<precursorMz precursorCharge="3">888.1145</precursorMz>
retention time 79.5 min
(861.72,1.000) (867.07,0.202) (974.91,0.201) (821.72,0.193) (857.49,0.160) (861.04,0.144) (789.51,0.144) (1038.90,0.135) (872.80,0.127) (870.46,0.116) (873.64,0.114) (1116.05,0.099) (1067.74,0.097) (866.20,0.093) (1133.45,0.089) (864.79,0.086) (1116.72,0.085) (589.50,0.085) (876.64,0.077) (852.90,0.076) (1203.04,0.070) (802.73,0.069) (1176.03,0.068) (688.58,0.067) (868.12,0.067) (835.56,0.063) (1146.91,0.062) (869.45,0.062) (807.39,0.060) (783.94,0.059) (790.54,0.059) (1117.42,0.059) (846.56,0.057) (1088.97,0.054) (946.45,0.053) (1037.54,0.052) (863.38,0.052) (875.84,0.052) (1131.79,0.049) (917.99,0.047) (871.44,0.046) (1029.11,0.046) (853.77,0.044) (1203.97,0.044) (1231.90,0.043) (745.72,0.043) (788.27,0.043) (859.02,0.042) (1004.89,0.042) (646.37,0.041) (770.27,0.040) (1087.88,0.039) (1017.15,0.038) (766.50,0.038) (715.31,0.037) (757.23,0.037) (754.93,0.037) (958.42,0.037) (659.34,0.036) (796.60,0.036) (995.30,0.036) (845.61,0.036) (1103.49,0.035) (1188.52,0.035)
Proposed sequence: no confident match
Measured neutral mass: 2661.322 Da

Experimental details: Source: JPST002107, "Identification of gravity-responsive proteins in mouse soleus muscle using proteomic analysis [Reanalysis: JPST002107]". In terms of species, the sample is from Mus musculus. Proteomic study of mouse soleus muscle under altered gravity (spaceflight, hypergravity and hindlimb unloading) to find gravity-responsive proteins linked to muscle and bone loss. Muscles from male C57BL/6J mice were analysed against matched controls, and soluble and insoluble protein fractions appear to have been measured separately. Digested with trypsin. Fragmentation: CID; instrument: LTQ Orbitrap Elite. Fragments were measured at unit resolution, so match them within 0.5 m/z.